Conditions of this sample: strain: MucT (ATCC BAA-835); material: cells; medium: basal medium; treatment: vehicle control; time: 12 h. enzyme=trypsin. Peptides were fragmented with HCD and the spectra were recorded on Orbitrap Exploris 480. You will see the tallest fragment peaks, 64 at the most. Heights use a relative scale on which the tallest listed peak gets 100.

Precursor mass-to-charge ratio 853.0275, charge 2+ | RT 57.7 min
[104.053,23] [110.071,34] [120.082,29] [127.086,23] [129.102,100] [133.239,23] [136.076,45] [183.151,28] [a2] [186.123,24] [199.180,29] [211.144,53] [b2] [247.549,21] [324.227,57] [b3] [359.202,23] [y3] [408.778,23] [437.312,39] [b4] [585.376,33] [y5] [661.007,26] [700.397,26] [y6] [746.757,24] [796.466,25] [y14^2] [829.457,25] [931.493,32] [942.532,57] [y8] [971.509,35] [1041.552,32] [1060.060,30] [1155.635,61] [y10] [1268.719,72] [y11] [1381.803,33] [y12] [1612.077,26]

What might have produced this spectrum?
LPIILNVLEDLLSPR
Probability: 0.90

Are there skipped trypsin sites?
None present.